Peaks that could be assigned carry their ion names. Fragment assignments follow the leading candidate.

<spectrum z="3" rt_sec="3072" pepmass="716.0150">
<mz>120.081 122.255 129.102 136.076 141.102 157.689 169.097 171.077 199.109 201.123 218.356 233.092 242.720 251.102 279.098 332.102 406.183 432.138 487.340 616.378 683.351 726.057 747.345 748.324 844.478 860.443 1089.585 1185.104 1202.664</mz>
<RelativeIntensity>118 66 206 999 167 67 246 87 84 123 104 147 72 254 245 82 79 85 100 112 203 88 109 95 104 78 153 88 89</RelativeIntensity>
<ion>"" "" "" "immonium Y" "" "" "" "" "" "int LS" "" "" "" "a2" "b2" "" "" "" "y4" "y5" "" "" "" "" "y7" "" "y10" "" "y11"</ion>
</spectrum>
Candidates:
1) YDYSTANELSSALDEKIAR [probable]
PTMs: none | Chemical formula: C92H144N24O35 | Calculated mass: 2145.0226 Da | Bonds covered: 6 of 18 | Measured neutral mass: 2145.023 Da

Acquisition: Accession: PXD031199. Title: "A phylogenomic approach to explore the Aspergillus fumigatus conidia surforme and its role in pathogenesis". Recorded for this sample: material: conidial surface peptides (trypsin shaving); medium: potato dextrose agar. Digestion: trypsin. Spectra were acquired on Q Exactive HF.